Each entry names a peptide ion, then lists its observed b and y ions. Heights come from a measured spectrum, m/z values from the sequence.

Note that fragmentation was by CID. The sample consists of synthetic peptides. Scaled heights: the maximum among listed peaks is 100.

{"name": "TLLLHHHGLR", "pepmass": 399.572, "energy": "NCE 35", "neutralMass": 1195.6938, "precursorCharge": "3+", "peaks": [[491.788,100,"y8^2+"],[435.246,14,"y7^2+"],[378.704,11,"y6^2+"],[328.223,9,"b3"],[215.139,9,"b2"],[548.330,4,"y9^2+"],[310.175,3,"y5^2+"],[241.645,3,"y4^2+"],[426.746,2,"b7^2+"],[345.224,2,"y3"],[619.342,2,"y5"],[482.283,1,"y4"],[578.366,1,"b5"],[441.307,1,"b4"],[715.425,1,"b6"],[175.119,1,"y1"],[173.116,1,"y3^2+"],[288.203,1,"y2"],[756.401,1,"y6"],[358.216,1,"b6^2+"],[289.687,1,"b5^2+"],[455.256,1,"b8^2+"],[852.484,1,"b7"]]}

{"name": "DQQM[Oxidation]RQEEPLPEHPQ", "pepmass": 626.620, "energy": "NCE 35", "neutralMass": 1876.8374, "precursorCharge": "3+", "peaks": [[817.420,100,"y7"],[531.219,56,"b8^2+"],[607.283,55,"y5"],[409.214,53,"y7^2+"],[1061.432,25,"b8"],[636.288,22,"b10^2+"],[466.698,13,"b7^2+"],[579.746,12,"b9^2+"],[753.854,7,"y12^2+"],[244.093,7,"b2"],[244.129,7,"y2"],[946.463,6,"y8"],[680.336,5,"y11^2+"],[402.177,5,"b6^2+"],[932.389,5,"b7"],[720.367,4,"y6"],[304.145,4,"y5^2+"],[803.346,4,"b6"],[473.735,3,"y8^2+"],[519.187,3,"b4"],[675.288,2,"b5"],[372.151,2,"b3"],[602.286,2,"y10^2+"],[1075.505,1,"y9"],[338.148,1,"b5^2+"],[510.231,1,"y4"],[381.188,1,"y3"],[538.256,1,"y9^2+"],[1271.568,1,"b10"],[749.336,1,"b12^2+"],[866.391,1,"b14^2+"],[360.687,1,"y6^2+"],[1497.664,1,"b12"],[1203.564,1,"y10"],[255.619,1,"y4^2+"],[191.098,1,"y3^2+"]]}

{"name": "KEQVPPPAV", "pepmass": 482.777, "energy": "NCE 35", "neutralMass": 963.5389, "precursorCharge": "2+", "peaks": [[383.229,100,"y4"],[286.176,56,"y3"],[424.237,49,"b8^2+"],[847.467,21,"b8"],[388.719,18,"b7^2+"],[258.145,16,"b2"],[582.325,15,"b5"],[340.192,12,"b6^2+"],[679.377,7,"b6"],[386.203,6,"b3"],[579.350,6,"y6"],[189.123,2,"y2"],[291.666,2,"b5^2+"],[707.409,1,"y7"],[776.430,1,"b7"],[485.272,1,"b4"],[836.451,1,"y8"]]}